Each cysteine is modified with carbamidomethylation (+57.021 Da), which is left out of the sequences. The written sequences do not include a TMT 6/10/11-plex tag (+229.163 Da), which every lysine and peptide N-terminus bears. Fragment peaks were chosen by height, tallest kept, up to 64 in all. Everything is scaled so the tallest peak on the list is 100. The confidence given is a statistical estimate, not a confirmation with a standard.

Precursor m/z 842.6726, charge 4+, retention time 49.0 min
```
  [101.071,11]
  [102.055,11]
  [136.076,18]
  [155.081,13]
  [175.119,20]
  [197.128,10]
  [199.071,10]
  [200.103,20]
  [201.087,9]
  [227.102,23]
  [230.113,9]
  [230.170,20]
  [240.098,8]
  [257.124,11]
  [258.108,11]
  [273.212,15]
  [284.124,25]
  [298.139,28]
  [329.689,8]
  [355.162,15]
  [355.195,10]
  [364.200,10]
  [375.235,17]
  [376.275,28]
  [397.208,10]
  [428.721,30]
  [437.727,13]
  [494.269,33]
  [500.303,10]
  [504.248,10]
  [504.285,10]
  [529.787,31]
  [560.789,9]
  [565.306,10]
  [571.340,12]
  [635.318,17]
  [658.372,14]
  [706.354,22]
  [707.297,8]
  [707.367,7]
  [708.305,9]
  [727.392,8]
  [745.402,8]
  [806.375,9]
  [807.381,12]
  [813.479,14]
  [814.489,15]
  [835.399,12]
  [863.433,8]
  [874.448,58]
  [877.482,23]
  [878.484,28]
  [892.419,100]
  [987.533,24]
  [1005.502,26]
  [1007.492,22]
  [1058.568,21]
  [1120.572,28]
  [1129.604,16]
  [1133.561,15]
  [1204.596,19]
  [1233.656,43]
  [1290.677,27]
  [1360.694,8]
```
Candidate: AAQASSEIAATQQQEYTGVAQIGEAMESIR [0.99]
Modifications: only the fixed ones; Elemental formula: C138[13C]4H232N39[15N]O52S; Mass error: +1.4 ppm; Matched intensity: 49%; Bonds covered: 18 of 29; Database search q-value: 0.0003; Stretches of unproven order: A1-Q3, T11-T17, G18-V19, M26-E27, S28-I29
Fragment assignments:
* 175.119 = y1
* 375.235 = y3
* 635.318 = y5
* 706.354 = y6
* 835.399 = y7
* 892.419 = y8
* 1005.502 = y9
* 1133.561 = y10
* 1204.596 = y11
* 1360.694 = y13
* 500.303 = b3
* 571.340 = b4
* 658.372 = b5
* 745.402 = b6
* 874.448 = b7
* 987.533 = b8
* 1058.568 = b9
* 1129.604 = b10
* 727.392 = b6-H2O
* 273.212 = a1
* 200.103 = int. AQ
* 201.087 = int. EA
* 230.113 = int. TQ
* 240.098 = int. QE-H2O
* 257.124 = int. QQ
* 258.108 = int. QE
* 101.071 = immonium Q
* 102.055 = immonium E
* 136.076 = immonium Y
* 230.170 = intact tag

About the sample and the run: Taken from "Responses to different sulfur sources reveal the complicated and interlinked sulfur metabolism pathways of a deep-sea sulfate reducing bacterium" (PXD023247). The sample comes from Oceanidesulfovibrio marinus. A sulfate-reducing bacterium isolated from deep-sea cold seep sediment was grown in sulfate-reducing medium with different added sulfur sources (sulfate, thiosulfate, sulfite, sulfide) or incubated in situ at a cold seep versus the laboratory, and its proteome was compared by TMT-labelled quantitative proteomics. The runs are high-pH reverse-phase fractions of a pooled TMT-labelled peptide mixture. Sample details: run type: fraction series; strain: CS1; material: cells. Digestion was done with trypsin. Spectra were recorded on Q Exactive Plus using HCD fragmentation.